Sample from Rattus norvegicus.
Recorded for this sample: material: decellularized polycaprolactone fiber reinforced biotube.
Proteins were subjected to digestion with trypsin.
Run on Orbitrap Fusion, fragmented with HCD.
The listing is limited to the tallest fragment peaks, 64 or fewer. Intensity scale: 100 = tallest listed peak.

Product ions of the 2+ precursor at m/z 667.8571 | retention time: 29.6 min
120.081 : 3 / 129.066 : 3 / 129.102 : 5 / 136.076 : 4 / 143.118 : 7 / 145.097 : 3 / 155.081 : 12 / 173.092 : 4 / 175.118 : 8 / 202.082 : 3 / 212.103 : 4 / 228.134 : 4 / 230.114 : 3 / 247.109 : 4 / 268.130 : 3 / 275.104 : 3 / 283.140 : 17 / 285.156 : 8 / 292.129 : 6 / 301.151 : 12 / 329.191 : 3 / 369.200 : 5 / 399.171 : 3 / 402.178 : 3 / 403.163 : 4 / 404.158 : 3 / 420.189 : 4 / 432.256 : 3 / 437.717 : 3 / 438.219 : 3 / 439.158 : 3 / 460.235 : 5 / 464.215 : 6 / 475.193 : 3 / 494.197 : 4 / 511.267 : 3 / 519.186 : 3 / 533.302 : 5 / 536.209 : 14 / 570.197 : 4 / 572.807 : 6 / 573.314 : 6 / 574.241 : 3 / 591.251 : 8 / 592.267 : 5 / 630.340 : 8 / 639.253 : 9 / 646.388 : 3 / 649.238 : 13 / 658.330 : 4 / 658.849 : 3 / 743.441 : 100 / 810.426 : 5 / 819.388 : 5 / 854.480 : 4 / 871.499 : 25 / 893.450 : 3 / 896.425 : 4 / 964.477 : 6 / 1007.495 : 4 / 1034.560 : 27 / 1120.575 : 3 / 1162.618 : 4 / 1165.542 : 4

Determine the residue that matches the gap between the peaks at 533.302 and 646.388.
A difference of 113.086 is observed; it matches leucine or isoleucine (L/I), residue mass 113.084.

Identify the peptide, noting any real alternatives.
ATQYQPLTASVR (99%)

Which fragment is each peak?
136.076	Y immonium
145.097	a2
155.081	b2-H2O
173.092	b2
175.118	y1
212.103	int TQ-H2O
230.114	int TQ
283.140	b3-H2O
292.129	int QY
301.151	b3
420.189	int QYQ
432.256	y4
464.215	b4
533.302	y5
572.807	y10-H2O++
573.314	y10-H2O++ M+1
592.267	b5
646.388	y6
658.849	precursor-H2O++
743.441	y7
854.480	y8-NH3
871.499	y8
1034.560	y9
1162.618	y10

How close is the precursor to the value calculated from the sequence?
Calculated m/z 667.8568 implies an error of +0.5 ppm.

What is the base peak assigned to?
At m/z 743.441: y7, corresponding to the last 7 residues (PLTASVR), charge 1+.

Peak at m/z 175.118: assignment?
The annotation at m/z 175.118 is y1, which stands for the last residue (R), charge 1+.

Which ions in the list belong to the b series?
b2, b3, b4 and b5.